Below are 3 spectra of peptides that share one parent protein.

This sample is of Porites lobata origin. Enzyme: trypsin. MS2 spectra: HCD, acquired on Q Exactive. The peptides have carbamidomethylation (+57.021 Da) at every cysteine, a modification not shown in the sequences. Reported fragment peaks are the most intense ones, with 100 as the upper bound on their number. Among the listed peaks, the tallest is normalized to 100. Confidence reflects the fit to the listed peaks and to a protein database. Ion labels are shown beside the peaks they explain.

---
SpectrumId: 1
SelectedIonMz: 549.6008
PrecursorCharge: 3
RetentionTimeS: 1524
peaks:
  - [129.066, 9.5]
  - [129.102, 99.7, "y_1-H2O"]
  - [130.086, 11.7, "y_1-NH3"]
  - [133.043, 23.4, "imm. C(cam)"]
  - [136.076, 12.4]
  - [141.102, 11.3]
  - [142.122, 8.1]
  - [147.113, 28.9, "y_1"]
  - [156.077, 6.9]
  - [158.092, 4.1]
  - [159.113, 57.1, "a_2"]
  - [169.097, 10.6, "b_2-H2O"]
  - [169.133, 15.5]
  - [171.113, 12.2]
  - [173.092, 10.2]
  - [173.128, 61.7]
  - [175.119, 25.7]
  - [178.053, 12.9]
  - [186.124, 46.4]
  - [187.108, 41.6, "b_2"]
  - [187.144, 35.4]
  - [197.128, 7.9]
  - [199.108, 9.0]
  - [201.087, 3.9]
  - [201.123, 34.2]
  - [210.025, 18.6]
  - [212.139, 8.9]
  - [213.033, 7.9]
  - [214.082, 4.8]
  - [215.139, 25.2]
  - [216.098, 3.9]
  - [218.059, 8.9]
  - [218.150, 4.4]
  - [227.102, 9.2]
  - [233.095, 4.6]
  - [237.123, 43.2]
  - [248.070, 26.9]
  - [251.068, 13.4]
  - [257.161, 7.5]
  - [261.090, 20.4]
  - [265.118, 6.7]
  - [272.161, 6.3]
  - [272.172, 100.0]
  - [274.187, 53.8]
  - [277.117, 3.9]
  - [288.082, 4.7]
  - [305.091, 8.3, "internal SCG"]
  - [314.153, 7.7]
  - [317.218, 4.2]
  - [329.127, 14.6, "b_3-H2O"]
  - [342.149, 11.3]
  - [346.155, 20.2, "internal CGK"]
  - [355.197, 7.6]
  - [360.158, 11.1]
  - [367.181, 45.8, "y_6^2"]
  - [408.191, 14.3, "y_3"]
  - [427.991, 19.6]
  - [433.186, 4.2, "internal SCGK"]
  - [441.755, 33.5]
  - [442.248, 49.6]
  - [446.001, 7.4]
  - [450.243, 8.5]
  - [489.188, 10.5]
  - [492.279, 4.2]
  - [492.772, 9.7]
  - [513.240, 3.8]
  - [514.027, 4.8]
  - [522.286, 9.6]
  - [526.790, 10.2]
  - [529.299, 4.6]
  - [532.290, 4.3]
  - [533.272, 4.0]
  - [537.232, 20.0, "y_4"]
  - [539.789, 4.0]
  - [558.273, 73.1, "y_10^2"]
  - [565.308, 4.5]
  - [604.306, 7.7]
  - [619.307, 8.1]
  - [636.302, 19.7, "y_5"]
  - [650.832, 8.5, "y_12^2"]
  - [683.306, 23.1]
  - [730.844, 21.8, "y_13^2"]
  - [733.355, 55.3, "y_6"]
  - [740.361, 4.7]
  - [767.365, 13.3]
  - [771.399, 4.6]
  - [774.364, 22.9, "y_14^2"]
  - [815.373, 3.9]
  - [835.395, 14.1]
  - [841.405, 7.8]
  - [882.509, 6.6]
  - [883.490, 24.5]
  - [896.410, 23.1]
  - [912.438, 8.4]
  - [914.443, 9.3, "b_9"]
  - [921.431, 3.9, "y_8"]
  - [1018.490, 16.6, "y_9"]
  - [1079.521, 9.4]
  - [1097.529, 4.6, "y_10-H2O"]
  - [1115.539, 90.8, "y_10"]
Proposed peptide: VSCGKPPSTPVECTK - secure, 99%

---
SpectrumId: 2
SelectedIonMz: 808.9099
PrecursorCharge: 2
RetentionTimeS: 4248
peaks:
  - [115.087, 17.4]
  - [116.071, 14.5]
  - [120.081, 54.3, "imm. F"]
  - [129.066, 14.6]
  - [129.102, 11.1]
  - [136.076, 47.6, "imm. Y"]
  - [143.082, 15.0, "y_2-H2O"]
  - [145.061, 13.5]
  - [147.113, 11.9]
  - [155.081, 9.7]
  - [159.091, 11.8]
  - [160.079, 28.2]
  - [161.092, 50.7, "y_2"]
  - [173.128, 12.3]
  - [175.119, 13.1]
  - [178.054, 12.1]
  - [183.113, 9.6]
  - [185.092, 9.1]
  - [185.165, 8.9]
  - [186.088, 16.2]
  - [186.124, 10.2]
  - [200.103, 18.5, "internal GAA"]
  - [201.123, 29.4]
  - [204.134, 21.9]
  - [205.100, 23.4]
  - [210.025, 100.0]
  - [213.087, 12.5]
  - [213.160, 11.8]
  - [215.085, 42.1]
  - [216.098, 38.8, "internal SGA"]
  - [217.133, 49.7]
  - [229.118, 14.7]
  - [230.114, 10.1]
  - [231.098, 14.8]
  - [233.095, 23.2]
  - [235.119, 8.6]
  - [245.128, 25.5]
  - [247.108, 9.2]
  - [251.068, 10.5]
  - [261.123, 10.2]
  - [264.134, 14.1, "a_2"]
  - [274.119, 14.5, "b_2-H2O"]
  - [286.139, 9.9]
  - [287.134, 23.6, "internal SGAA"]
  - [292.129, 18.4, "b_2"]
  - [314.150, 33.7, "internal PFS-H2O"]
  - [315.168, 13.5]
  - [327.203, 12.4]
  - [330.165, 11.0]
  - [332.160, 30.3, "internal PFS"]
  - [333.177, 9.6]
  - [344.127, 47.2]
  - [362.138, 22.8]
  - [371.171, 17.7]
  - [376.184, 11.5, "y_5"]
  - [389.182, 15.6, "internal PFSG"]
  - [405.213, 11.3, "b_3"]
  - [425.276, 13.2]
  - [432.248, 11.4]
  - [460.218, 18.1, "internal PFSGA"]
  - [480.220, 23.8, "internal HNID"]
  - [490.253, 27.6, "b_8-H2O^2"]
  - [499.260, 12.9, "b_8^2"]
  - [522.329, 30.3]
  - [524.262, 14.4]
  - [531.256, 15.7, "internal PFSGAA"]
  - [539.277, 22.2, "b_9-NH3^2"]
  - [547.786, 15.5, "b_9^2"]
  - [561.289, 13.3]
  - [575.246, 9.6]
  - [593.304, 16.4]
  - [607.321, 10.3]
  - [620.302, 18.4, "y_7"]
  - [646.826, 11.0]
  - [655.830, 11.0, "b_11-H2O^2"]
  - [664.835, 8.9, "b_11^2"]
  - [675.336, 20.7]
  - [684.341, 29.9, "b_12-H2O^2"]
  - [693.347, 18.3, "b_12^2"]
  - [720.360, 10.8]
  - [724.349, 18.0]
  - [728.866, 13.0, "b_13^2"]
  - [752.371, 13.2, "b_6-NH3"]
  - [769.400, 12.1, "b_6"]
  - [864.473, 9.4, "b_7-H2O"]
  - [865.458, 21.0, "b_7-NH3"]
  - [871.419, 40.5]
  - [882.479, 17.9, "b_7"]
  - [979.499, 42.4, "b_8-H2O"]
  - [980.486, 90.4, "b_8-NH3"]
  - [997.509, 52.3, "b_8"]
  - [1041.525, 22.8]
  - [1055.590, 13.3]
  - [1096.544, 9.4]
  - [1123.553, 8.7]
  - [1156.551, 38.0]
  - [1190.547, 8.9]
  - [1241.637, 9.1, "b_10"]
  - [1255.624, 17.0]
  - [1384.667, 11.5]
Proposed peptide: QYILHNIDPFSGAAA - secure, 99%

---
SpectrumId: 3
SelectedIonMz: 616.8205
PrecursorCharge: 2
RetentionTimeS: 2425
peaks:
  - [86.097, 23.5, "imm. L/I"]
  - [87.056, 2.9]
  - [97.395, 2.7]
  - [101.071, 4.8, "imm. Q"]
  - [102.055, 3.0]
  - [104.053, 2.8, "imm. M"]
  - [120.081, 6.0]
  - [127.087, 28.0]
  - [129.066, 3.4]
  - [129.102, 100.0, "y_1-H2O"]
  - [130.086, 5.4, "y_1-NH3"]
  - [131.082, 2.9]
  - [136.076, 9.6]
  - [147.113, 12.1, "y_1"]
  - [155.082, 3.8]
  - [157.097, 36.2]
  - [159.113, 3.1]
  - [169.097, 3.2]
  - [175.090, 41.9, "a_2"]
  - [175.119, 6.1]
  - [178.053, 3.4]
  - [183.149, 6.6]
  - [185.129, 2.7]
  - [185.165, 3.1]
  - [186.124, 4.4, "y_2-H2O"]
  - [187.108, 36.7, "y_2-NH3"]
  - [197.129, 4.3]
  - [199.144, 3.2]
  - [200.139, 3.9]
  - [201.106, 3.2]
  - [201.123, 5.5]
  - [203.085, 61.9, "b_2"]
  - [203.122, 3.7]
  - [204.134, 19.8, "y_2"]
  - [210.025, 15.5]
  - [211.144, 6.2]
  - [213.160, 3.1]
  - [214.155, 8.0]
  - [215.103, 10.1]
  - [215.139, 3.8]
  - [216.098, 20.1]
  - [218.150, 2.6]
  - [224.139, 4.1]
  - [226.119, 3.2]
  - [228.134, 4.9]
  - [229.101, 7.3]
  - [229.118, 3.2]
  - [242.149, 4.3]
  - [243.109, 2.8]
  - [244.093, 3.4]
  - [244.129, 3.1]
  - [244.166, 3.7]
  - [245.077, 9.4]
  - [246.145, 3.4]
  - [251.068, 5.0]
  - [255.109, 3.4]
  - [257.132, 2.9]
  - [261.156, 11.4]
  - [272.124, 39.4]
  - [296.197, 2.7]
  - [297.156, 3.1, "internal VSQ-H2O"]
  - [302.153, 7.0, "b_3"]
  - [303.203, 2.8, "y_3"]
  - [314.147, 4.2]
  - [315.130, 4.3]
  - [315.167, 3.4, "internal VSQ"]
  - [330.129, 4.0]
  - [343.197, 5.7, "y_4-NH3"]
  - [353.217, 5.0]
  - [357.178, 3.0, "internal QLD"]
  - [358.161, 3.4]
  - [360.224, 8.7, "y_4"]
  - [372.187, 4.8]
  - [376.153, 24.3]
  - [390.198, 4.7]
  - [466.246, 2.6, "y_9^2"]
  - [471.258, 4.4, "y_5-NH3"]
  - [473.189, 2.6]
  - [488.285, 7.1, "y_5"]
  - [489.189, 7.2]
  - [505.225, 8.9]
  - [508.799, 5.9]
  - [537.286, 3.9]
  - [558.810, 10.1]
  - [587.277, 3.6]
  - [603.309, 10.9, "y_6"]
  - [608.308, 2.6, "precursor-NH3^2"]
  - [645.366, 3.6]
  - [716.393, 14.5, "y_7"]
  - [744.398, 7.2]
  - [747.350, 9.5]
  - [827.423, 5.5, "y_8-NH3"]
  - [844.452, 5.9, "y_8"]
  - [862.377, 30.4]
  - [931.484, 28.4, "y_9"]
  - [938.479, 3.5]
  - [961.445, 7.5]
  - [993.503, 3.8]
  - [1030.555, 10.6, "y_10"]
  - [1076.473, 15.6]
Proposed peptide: AMVSQLDQGVGK - secure, 99%

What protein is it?
Sulfatase N-terminal domain-containing protein (PLOB_00043417, A0ABN8PGX6).

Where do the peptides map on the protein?
AMVSQLDQGVGK (213-224), QYILHNIDPFSGAAA (338-352), VSCGKPPSTPVECTK (394-408).

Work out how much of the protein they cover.
Out of 475 residues, 42; that is 9%.